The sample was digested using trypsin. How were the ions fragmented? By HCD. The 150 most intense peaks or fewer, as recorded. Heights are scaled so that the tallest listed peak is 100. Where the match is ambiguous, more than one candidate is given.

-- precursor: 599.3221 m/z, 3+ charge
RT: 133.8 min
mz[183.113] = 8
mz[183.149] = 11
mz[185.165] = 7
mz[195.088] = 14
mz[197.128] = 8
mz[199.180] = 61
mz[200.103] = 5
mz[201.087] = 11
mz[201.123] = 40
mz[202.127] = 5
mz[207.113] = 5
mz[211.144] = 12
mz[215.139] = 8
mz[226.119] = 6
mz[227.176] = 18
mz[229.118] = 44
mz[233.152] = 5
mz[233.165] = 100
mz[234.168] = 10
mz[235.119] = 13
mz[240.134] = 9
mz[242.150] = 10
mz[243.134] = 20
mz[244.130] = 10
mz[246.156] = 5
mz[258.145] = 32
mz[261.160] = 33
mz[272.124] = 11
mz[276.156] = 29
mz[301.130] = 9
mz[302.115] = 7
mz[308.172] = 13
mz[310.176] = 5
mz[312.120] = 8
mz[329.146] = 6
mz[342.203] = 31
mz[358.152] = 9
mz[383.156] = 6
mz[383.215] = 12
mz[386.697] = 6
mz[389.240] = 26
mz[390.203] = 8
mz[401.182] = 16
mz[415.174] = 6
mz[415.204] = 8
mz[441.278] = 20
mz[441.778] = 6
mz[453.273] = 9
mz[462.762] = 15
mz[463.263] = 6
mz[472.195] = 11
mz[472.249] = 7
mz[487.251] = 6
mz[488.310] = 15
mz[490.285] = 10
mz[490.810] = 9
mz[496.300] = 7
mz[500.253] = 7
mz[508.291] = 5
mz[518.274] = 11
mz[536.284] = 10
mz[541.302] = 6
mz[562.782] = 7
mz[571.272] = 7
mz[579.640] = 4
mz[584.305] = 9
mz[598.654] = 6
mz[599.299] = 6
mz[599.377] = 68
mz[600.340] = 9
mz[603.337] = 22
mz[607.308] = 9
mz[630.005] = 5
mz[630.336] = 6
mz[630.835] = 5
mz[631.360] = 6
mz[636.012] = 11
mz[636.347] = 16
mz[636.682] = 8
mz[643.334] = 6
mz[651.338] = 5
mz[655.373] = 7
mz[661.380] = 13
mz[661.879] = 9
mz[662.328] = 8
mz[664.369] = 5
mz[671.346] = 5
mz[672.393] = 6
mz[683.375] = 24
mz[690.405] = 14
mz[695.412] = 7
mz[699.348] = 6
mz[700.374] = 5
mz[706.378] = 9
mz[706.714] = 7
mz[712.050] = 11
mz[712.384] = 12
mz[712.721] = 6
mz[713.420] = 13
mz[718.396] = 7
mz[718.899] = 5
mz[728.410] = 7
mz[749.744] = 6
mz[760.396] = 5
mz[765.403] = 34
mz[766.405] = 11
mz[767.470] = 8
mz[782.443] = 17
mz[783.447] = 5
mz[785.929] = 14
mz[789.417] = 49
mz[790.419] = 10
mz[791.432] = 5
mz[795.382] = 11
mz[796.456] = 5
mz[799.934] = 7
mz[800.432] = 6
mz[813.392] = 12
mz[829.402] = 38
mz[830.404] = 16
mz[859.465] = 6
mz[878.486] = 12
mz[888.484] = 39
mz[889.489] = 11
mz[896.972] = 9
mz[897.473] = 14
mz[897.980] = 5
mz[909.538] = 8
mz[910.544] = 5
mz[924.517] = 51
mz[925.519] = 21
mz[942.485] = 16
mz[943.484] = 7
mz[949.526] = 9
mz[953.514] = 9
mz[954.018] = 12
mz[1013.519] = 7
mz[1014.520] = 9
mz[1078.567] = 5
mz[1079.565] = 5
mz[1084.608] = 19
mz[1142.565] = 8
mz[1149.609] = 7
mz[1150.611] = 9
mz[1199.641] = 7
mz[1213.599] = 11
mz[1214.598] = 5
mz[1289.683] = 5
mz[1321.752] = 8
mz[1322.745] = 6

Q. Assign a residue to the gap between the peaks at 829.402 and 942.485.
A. Measured gap 113.083 versus residue mass 113.084: a match to leucine or isoleucine (L/I).

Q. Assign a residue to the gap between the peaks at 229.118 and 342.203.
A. It works out to 113.085, which fits leucine or isoleucine (L/I) (residue mass 113.084).

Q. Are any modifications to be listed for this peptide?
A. Yes. Modification list: oxidation on M12.

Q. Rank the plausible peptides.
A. IDLLQAEAIGEM[Oxidation]IHAR
Est. probability: 90%

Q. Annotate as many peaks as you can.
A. 246.156 [y2] | 383.215 [y3] | 496.300 [y4] | 643.334 [y5] | 386.697 [y6²⁺] | 829.402 [y7] | 415.204 [y7²⁺] | 942.485 [y8] | 1013.519 [y9] | 1142.565 [y10] | 1213.599 [y11] | 607.308 [y11²⁺] | 229.118 [b2] | 342.203 [b3] | 765.403 [y7-CH4SO] | 878.486 [y8-CH4SO] | 949.526 [y9-CH4SO] | 1078.567 [y10-CH4SO] | 562.782 [y10-H2O²⁺] | 1149.609 [y11-CH4SO] | 662.328 [y12-H2O²⁺] | 201.123 [a2] | 202.127 [a2 iso1] | 766.405 [y7-CH4SO iso1] | 830.404 [y7 iso1] | 943.484 [y8 iso1] | 1079.565 [y10-CH4SO iso1] | 1150.611 [y11-CH4SO iso1] | 1214.598 [y11 iso1]

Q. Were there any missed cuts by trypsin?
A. Missed cleavages: none.